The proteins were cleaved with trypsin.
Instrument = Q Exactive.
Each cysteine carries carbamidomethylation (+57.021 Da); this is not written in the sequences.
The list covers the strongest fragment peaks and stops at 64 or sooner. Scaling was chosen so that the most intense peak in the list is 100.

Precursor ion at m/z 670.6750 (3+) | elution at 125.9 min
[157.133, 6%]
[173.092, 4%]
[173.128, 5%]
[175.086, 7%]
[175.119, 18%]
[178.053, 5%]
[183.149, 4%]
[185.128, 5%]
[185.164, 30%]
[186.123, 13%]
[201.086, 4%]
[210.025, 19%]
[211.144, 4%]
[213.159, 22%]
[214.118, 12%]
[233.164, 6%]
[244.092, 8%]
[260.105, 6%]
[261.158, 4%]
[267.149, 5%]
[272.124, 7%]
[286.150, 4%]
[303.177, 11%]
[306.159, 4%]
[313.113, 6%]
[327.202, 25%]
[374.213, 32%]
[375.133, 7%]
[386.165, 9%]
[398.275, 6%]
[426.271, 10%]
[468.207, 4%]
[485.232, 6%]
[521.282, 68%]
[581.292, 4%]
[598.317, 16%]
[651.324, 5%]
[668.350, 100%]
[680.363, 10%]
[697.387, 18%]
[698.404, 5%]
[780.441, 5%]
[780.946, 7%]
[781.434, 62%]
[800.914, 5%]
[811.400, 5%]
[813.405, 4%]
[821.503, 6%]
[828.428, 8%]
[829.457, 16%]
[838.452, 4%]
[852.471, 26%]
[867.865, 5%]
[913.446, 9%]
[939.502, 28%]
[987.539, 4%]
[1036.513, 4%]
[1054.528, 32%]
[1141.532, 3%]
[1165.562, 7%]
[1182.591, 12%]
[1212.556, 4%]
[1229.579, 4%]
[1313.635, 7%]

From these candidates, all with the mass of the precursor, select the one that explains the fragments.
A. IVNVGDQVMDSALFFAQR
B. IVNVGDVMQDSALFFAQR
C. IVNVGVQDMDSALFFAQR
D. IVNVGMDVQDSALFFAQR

B
b and y ion matches: 14 for A, 18 for B, 13 for C and 15 for D.

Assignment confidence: firm
Assignments: {"157.13": "int(AL-CO)", "175.12": "y1", "185.13": "int(AL)", "185.16": "a2", "186.12": "int(VN-CO)", "213.16": "b2", "214.12": "int(VN)", "233.16": "int(LF-CO)", "244.09": "int(QD)", "260.11": "int(MQ)", "261.16": "int(LF)", "272.12": "int(VGD)", "286.15": "y2-NH3", "303.18": "y2", "327.20": "b3", "374.21": "y3", "375.13": "int(MQD)", "386.17": "int(NVGD)", "398.28": "a4", "426.27": "b4", "521.28": "y4", "581.29": "b6-NH3", "598.32": "b6", "651.32": "y5-NH3", "668.35": "y5", "680.36": "b7-NH3", "697.39": "b7", "781.43": "y6", "811.40": "b8-NH3", "828.43": "b8", "852.47": "y7", "939.50": "y8", "1036.51": "y9-H2O", "1054.53": "y9", "1165.56": "y10-NH3", "1182.59": "y10", "1212.56": "b12-NH3", "1229.58": "b12", "1313.64": "y11"}